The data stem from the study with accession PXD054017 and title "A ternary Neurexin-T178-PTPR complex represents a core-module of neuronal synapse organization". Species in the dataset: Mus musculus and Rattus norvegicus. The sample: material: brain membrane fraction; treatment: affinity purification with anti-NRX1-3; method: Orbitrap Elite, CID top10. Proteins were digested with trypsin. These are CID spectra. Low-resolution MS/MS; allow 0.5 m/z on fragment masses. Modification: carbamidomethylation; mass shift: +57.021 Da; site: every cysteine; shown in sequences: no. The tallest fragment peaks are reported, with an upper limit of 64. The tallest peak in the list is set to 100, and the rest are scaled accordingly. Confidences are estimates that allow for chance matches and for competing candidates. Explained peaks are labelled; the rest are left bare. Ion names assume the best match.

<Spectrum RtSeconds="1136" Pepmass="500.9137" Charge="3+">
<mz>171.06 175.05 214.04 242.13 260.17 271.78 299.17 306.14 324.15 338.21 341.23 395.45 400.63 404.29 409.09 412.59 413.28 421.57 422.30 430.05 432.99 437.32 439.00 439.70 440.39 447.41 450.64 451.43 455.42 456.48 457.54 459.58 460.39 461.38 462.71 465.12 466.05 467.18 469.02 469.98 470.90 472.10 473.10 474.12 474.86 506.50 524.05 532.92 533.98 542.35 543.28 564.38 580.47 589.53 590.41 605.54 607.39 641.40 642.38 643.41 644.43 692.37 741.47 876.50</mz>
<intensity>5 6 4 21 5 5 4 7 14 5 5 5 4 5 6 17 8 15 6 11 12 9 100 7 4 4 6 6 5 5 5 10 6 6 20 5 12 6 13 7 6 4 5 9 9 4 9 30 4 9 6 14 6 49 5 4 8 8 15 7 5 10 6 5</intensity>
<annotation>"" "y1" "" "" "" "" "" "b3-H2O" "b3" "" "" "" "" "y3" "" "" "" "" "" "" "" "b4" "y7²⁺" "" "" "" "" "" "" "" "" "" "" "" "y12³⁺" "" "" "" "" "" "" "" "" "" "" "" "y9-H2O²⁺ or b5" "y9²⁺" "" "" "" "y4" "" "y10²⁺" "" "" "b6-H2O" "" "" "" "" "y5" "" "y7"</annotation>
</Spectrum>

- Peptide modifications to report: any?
  Modifications to report: none.

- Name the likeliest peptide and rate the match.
  #1 DAHLSTPSQCTKR 99%

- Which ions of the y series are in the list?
  y1, y3, y4, y5, y7, y9, y10 and y12.